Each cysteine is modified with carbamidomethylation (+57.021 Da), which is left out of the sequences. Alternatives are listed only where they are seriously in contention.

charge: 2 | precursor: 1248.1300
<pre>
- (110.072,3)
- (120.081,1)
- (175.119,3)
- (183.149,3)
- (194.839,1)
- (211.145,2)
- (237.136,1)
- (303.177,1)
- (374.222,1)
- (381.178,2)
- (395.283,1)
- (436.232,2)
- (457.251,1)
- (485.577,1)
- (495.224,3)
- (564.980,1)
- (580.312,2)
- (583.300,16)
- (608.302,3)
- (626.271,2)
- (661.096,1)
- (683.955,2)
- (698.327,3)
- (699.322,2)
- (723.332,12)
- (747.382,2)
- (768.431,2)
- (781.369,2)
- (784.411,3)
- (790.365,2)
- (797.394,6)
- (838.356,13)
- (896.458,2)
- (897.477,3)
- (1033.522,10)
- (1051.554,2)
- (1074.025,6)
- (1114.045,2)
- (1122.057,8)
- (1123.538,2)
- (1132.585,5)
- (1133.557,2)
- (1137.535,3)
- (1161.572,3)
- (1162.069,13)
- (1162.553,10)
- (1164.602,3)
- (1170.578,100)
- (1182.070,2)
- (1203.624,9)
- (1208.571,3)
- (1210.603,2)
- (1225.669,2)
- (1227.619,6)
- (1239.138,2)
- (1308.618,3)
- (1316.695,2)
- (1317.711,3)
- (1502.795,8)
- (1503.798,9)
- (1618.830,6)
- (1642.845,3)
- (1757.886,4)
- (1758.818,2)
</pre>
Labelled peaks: 175.119 [y1], 436.232 [y3], 583.300 [y4], 698.327 [y5], 797.394 [y6], 896.458 [y7], 1033.522 [y8], 1132.585 [y9], 1203.624 [y10], 1502.795 [y12], 1122.057 [y19++], 1170.578 [y20++], 1161.572 [y20-H2O++], 1162.069 [y20-NH3++], 237.136 [internal-VH], 381.178 [internal-PPGE], 495.224 [internal-PPGEN], 608.302 [internal-PPGENI], 110.072 [imm(H)], 120.081 [imm(F)], 1503.798 [y12 M+1]
Possible sequences:
1. (ac)-LPPGENIDDWIAVHVVDFFNR (prob. 0.99)
Calculated monoisotopic mass: 2494.2281 Da | Explained intensity: 62% | Cleavages seen: 12 of 20 | Source protein: MOB kinase activator 3C (MOB3C, Q70IA8) | Protein's organism: Homo sapiens | Residues the ladder does not order: P3-D9, W10-I11, F19-N20

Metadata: Taxonomy: Homo sapiens. Digestion of the proteins employed trypsin. Fragmentation type: HCD.